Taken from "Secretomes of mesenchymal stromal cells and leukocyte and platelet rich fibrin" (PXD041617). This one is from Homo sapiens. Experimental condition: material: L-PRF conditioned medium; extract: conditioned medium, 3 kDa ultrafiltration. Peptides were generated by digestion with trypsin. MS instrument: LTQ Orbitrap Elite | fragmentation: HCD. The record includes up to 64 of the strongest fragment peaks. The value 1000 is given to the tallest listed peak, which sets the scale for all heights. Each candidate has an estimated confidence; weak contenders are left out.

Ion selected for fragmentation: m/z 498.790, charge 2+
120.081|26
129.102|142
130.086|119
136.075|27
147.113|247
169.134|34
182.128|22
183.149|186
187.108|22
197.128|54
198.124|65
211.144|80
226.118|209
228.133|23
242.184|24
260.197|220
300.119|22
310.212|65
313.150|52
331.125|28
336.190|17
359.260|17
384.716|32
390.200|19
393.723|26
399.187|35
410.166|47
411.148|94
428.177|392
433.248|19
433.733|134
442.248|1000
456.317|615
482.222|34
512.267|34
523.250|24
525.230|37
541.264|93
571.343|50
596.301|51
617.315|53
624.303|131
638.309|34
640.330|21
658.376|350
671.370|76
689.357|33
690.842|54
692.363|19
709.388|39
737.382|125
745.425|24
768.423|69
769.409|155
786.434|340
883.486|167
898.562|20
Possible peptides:
* LPQSDPVLK (very strong, 99%)
Modified residues: none
Share of listed intensity explained: 86%
Bond coverage: 8 of 8
Stretches of unproven order: none
Peak labels: {"147.113": "y1 +K", "260.197": "y2 +L", "359.260": "y3 +V", "456.317": "y4 +P", "571.343": "y5 +D", "658.376": "y6 +S", "786.434": "y7 +Q", "393.723": "y7^2+", "883.486": "y8 +P", "442.248": "y8^2+", "211.144": "b2 +LP", "541.264": "b5 +QSD", "638.309": "b6 +P", "737.382": "b7 +V", "129.102": "y1-18", "130.086": "y1-17", "242.184": "y2-18", "768.423": "y7-18", "769.409": "y7-17", "384.716": "y7-18^2+", "433.733": "y8-17^2+", "523.250": "b5-18", "183.149": "a2", "709.388": "a7", "169.134": "int PV-28", "197.128": "int PV", "198.124": "int PQ-28", "226.118": "int PQ", "300.119": "int SDP", "310.212": "int PVL", "313.150": "int PQS", "331.125": "int QSD", "399.187": "int SDPV", "428.177": "int PQSD", "525.230": "int PQSDP"}